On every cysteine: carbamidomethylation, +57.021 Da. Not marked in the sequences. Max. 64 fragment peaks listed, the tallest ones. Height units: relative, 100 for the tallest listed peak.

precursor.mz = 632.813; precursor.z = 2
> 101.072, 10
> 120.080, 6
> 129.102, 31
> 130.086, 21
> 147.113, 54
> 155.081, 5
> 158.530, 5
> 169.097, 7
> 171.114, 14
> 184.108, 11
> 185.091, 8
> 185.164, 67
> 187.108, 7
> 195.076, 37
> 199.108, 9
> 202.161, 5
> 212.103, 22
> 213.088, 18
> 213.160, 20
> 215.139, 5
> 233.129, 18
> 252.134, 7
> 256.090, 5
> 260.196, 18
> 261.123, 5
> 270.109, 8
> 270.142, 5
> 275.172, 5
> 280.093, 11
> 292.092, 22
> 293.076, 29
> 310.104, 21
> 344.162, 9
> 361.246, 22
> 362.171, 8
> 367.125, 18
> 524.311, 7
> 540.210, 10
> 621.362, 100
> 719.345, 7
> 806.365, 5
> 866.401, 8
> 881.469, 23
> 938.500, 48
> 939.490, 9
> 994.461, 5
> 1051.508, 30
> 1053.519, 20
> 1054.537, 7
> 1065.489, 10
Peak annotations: 621.362 y5; 147.113 y1; 938.500 y8; 195.076 b2-NH3; 129.102 y1-H2O; 881.469 y7; 361.246 y3; 212.103 b2; 130.086 y1-NH3; 310.104 b3-NH3; 1053.519 y9; 213.088 int(PN(deam)); 367.125 b4-NH3; 233.129 int(PY-CO); 260.196 y2; 184.108 a2; 344.162 int(PYT-H2O); 362.171 int(PYT); 185.091 int(PN(deam)-CO); 270.109 int(PN(deam)G); 524.311 y4; 215.139 int(TL); 261.123 int(PY); 155.081 int(GP)
Sequence: NPN(deam)GPYPYTLK - confident
Mods: deamidation on N3; Calculated monoisotopic mass: 1263.6136 Da; Observed mass: 1263.611 Da; Residues the ladder does not order: N1-P2, P5-Y6

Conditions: The biological material was derived from Homo sapiens. Conditions of this sample: material: cell line; strain: OVCAR3. The sample was digested using trypsin. Method used for fragmentation: HCD.